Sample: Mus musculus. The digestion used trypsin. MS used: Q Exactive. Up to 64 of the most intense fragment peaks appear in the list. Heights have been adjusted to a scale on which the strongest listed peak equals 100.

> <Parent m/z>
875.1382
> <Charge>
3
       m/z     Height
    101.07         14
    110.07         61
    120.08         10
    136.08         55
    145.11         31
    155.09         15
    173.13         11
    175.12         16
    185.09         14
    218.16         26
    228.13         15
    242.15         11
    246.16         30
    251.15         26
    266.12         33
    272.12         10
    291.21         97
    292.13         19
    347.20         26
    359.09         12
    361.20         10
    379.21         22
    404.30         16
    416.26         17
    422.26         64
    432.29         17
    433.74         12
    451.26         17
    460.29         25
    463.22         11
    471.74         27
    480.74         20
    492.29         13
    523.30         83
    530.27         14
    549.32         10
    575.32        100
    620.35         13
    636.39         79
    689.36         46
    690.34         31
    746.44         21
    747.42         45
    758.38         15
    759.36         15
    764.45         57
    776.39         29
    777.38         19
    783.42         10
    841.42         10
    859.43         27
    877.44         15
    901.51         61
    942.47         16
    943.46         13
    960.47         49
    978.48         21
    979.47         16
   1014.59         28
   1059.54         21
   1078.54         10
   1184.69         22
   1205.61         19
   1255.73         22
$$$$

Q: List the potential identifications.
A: [+144.1021]-TTLDNSTTVQYAGLLHQLTMK[+144.1021], 99%

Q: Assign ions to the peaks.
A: 291.21: y1, 422.26: y2, 523.30: y3, 636.39: y4, 764.45: y5, 901.51: y6, 451.26: y6++, 1014.59: y7, 1184.69: y9, 1255.73: y10, 246.16: b1, 347.20: b2, 460.29: b3, 575.32: b4, 689.36: b5, 776.39: b6, 877.44: b7, 978.48: b8, 1205.61: b10, 746.44: y5-H2O, 747.42: y5-NH3, 758.38: b6-H2O, 759.36: b6-NH3, 859.43: b7-H2O, 960.47: b8-H2O, 1059.54: b9-H2O, 218.16: a1, 432.29: a3, 228.13: internal VQ, 242.15: internal QL, 251.15: internal LH, 266.12: internal HQ, 292.13: internal QY, 379.21: internal LHQ, 492.29: internal LLHQ, 101.07: immonium Q, 110.07: immonium H, 136.08: immonium Y, 145.11: cleaved tag

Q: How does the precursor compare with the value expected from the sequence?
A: Theory gives m/z 875.1383; the error is then -0.1 ppm.